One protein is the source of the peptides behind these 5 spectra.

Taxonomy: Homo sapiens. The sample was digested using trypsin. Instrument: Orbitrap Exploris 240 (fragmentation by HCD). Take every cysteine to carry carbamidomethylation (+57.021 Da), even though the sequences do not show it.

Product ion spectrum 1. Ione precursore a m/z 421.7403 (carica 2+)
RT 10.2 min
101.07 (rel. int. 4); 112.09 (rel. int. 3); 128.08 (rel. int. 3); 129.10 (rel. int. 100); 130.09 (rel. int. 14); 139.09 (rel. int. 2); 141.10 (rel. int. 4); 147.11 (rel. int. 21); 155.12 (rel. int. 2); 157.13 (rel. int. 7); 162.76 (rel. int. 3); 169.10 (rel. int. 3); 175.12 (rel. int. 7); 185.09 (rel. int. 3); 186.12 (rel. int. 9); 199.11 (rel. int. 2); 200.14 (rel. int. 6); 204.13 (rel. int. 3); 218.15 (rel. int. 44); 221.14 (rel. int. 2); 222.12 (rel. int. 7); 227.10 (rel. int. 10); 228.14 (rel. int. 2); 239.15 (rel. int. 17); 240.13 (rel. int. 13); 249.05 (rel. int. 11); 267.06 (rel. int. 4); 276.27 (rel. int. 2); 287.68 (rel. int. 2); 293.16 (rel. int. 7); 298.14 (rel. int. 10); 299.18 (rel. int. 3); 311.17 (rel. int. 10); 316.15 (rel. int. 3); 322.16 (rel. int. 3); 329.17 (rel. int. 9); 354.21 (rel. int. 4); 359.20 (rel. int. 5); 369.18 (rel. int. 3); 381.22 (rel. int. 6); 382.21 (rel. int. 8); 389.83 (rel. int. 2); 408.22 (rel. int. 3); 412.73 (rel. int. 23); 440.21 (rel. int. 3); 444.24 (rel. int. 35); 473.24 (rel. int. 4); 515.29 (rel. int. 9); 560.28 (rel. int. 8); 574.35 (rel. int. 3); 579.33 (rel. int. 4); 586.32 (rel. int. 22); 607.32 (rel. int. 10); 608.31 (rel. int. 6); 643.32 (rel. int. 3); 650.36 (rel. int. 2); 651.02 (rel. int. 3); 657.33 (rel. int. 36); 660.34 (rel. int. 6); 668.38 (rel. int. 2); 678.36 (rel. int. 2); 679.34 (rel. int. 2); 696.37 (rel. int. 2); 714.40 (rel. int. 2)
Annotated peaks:
* 129.10 = y1-H2O
* 218.15 = y2
* 444.24 = y4
* 412.73 = p-H2O 2+
* 586.32 = y6
* 147.11 = y1
* 239.15 = b2-H2O
* 130.09 = y1-NH3
* 240.13 = b2-NH3
* 311.17 = b3-NH3
* 227.10 = internal-PE
* 298.14 = internal-APE
* 607.32 = b6-H2O
* 515.29 = y5
* 382.21 = b4-NH3
* 381.22 = b4-H2O
* 608.31 = b6-NH3
* 200.14 = y2-H2O
* 141.10 = internal-AP-CO
* 101.07 = a1
* 169.10 = internal-AP
* 369.18 = internal-AAPE
* 678.36 = b7-H2O
* 199.11 = internal-PE-CO
* 679.34 = b7-NH3
* 696.37 = b7
Proposed sequence: QKAAPEAK - confident

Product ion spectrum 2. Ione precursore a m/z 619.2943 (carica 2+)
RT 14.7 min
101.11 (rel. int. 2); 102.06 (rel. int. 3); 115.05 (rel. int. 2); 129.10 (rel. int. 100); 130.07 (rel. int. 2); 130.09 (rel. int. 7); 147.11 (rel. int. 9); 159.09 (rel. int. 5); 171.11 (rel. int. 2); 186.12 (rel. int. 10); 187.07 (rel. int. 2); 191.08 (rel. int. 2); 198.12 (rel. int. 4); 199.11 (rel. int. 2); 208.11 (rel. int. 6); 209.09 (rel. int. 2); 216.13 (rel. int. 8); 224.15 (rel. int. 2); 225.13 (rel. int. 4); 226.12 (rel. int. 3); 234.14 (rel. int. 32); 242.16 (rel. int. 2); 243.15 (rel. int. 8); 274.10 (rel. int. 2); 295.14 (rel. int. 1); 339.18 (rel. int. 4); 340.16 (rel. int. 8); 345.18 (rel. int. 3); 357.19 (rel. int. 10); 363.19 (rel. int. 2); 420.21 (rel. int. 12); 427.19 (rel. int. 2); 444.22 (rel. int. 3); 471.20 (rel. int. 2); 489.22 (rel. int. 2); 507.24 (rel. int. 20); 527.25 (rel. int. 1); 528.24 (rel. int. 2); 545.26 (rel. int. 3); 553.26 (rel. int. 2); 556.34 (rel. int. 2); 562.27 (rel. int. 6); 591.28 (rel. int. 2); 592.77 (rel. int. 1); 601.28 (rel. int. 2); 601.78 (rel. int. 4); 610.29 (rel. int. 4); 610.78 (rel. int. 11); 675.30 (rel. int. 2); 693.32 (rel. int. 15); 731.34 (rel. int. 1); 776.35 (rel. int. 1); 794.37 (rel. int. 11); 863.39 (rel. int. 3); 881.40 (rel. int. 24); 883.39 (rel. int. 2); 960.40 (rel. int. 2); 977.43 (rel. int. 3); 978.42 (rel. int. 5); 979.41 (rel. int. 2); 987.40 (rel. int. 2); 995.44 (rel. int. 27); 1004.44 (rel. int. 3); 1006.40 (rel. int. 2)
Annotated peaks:
* 129.10 = y1-H2O
* 234.14 = y2
* 995.44 = y9
* 881.40 = y8
* 507.24 = y5
* 693.32 = y6
* 420.21 = y4
* 794.37 = y7
* 610.78 = p-NH3 2+
* 357.19 = b4
* 186.12 = internal-GK
* 147.11 = y1
* 243.15 = b3
* 340.16 = b4-NH3
* 216.13 = y2-H2O
* 130.09 = y1-NH3
* 562.27 = y10 2+
* 978.42 = y9-NH3
* 159.09 = Imm-W
* 225.13 = b3-H2O
* 339.18 = b4-H2O
* 610.29 = p-H2O 2+
* 226.12 = b3-NH3
* 863.39 = y8-H2O
* 977.43 = y9-H2O
* 444.22 = b5
* 1004.44 = b10
* 345.18 = y3-H2O
* 102.06 = Imm-E
* 363.19 = y3
* 427.19 = b5-NH3
* 115.05 = b2
* 274.10 = internal-SGE
* 675.30 = y6-H2O
* 528.24 = b6-NH3
* 101.11 = Imm-K
* 187.07 = internal-GE
* 553.26 = y10-H2O 2+
* 776.35 = y7-H2O
* 731.34 = b7
Proposed sequence: GGKNSTWSGESK - confident

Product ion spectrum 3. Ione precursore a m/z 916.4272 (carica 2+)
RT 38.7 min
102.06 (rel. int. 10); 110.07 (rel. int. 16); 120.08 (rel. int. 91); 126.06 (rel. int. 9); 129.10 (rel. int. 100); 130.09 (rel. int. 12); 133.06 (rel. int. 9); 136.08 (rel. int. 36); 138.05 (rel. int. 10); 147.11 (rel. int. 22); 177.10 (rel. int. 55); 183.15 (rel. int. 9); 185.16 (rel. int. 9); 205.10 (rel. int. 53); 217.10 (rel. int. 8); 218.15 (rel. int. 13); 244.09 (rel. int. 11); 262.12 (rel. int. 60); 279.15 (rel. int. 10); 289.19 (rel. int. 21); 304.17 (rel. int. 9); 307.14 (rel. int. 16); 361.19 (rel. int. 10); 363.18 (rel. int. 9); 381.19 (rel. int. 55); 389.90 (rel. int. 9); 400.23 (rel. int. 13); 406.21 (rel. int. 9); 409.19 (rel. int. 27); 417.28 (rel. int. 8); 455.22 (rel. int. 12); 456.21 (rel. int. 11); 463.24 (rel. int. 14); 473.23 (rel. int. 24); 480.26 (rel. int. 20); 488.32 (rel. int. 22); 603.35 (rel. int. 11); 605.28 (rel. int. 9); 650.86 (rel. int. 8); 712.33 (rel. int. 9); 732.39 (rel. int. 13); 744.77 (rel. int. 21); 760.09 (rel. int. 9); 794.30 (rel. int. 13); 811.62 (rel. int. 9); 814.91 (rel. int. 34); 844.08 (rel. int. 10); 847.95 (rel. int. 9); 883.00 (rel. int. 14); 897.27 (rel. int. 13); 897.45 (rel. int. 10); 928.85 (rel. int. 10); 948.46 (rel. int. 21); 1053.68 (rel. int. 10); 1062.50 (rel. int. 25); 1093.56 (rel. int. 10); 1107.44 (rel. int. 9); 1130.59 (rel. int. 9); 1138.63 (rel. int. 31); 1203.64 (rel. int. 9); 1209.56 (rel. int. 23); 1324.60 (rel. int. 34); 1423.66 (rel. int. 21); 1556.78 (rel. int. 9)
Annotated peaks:
* 129.10 = y1-H2O
* 120.08 = Imm-F
* 262.12 = b3
* 177.10 = a2
* 381.19 = a4
* 205.10 = b2
* 1324.60 = y12
* 409.19 = b4
* 1062.50 = y10
* 1209.56 = y11
* 147.11 = y1
* 488.32 = y5
* 948.46 = y9
* 1423.66 = y13
* 289.19 = y3
* 732.39 = y7
* 218.15 = y2
* 130.09 = y1-NH3
* 603.35 = y6
* 102.06 = Imm-E
* 712.33 = y13 2+
* 605.28 = b6-H2O
* 304.17 = internal-GFV
* 417.28 = y4
Proposed sequence: GFGFVDFNSEEDAKAAK - confident

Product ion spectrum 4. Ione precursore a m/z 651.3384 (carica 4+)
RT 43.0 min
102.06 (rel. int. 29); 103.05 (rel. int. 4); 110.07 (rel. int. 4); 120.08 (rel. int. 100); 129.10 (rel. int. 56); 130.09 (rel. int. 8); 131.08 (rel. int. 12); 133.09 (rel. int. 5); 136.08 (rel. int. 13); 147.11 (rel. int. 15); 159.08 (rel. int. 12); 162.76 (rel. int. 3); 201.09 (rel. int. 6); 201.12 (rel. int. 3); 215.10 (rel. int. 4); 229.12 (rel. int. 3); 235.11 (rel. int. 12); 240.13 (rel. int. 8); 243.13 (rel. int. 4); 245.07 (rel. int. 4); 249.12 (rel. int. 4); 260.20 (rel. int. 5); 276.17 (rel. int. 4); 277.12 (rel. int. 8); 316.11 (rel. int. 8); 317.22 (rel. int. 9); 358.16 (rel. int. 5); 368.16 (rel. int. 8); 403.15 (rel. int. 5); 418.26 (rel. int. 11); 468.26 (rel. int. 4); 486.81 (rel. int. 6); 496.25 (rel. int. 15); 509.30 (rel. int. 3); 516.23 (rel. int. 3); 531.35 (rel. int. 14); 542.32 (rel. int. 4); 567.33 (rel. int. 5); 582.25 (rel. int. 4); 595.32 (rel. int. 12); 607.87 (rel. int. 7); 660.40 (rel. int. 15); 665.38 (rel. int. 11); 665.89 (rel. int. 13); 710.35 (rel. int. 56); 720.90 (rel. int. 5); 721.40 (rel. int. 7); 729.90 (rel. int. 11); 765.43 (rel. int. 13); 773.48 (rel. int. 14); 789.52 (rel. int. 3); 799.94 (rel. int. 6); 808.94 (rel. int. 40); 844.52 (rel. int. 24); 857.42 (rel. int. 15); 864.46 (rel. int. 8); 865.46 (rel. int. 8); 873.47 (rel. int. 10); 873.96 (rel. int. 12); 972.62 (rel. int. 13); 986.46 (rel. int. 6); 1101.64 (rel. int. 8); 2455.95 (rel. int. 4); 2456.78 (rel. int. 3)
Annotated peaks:
* 120.08 = Imm-F
* 129.10 = y1-H2O
* 710.35 = b6
* 808.94 = y15 2+
* 102.06 = Imm-E
* 844.52 = y8
* 147.11 = y1
* 496.25 = b4
* 857.42 = b7
* 660.40 = y6
* 531.35 = y5
* 773.48 = y7
* 665.89 = y12 2+ M+1
* 972.62 = y9
* 136.08 = Imm-Y
* 765.43 = y14 2+
* 131.08 = internal-SA-CO
* 159.08 = internal-SA
* 595.32 = b5
* 729.90 = y13 2+
* 665.38 = y12 2+
* 418.26 = y4
* 873.47 = y16 2+
* 317.22 = y3
* 130.09 = y1-NH3
* 1101.64 = y10
* 864.46 = y16-H2O 2+
* 316.11 = internal-AED
* 277.12 = internal-FE
* 368.16 = internal-FGY
* 607.87 = y11 2+
* 721.40 = y13-NH3 2+
* 799.94 = y15-H2O 2+
* 201.09 = internal-AE
* 486.81 = y9 2+
* 986.46 = b8
* 403.15 = internal-SAED
* 720.90 = y13-H2O 2+
* 567.33 = a5
* 358.16 = internal-EDL
* 260.20 = y2
* 245.07 = internal-ED
* 249.12 = internal-FE-CO
* 276.17 = b2
* 542.32 = y10-H2O 2+
* 215.10 = internal-VD
* 468.26 = a4
* 243.13 = internal-LE
* 229.12 = internal-DL
* 201.12 = y4-NH3 2+
Proposed sequence: KFGYVDFESAEDLEKALELTGLK - confident

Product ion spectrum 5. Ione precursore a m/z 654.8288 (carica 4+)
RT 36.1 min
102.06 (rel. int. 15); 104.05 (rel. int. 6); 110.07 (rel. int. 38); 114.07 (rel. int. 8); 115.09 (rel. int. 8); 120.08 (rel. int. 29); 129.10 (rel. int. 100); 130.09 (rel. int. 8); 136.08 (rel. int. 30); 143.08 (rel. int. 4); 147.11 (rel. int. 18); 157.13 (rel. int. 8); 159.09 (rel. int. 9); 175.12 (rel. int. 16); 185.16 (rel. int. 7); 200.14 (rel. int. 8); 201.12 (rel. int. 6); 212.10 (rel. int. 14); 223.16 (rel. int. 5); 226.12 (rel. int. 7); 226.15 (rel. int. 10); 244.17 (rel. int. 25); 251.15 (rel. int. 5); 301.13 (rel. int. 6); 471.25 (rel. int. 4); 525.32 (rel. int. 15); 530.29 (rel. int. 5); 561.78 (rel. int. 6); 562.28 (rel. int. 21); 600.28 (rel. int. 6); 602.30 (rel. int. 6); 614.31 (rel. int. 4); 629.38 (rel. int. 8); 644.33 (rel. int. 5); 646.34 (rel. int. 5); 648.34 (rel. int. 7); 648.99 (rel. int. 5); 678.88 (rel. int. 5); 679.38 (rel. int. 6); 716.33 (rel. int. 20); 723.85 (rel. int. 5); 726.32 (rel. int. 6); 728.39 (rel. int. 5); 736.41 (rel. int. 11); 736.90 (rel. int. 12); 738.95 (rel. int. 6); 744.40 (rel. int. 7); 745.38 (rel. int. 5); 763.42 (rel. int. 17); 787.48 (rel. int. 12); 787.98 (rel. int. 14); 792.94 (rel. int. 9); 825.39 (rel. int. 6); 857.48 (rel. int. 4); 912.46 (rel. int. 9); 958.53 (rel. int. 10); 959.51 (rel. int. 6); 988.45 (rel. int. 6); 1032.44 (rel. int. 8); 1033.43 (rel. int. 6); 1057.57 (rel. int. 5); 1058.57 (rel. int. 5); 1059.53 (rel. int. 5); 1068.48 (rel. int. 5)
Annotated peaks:
* 129.10 = y1-H2O
* 244.17 = y2
* 147.11 = y1
* 102.06 = Imm-E
* 226.15 = y2-H2O
* 958.53 = y8
* 792.94 = y14 2+
* 159.09 = Imm-W
* 130.09 = y1-NH3
* 629.38 = y5
* 1032.44 = b10
* 115.09 = a2
* 744.40 = y6
* 679.38 = y12 2+ M+1
* 104.05 = Imm-M
* 602.30 = b6
* 678.88 = y12 2+
* 143.08 = b2
* 471.25 = b5
* 857.48 = y7
Proposed sequence: AAKEAMEDGEIDGNKVTLDWAKPK - confident

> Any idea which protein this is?
Nucleolin (NCL, P19338).

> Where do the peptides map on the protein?
QKAAPEAK (287-294), KFGYVDFESAEDLEKALELTGLK (348-370), GGKNSTWSGESK (475-486), GFGFVDFNSEEDAKAAK (611-627), AAKEAMEDGEIDGNKVTLDWAKPK (625-648).

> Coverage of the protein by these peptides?
The protein has 710 residues and they cover 81 of them (11%).